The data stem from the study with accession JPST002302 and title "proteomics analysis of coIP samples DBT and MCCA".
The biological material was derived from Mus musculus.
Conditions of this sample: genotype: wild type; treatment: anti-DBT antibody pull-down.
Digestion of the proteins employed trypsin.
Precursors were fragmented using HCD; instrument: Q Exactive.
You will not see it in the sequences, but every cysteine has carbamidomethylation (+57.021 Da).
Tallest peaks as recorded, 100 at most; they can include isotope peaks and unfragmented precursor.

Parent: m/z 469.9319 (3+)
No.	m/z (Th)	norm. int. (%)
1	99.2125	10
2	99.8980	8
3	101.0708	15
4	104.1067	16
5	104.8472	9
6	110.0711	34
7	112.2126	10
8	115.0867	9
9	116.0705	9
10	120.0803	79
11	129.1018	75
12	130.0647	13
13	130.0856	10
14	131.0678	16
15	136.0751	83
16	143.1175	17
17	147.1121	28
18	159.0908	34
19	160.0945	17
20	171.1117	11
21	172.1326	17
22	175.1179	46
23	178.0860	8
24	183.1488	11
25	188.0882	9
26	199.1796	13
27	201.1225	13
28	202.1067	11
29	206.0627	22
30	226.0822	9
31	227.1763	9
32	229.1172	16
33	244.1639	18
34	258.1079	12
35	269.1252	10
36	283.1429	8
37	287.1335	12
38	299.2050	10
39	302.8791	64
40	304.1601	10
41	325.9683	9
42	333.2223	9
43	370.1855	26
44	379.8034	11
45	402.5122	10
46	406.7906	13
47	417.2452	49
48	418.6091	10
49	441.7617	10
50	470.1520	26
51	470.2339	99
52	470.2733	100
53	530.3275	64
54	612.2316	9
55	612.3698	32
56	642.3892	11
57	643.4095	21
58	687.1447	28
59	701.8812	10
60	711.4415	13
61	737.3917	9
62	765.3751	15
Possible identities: {"KVSESYAIIIER": "high"}
Calculated mass: 1406.7769 Da; Precursor error: -2.2 ppm; Bonds covered: 5 of 11; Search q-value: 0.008; Protein match: Serine/threonine-protein kinase TNNI3K (Tnni3k, Q5GIG6); Location: 19-30; Organism: Mus musculus; Neutral mass: 1406.774 Da; Stretches of unproven order: K1-A7
Peak annotations: Y immonium (136.0751), y1 (175.1179), y2-NH3 (287.1335), y2 (304.1601), y3 (417.2452), y4 (530.3275), y5 (643.4095), b7 (765.3751)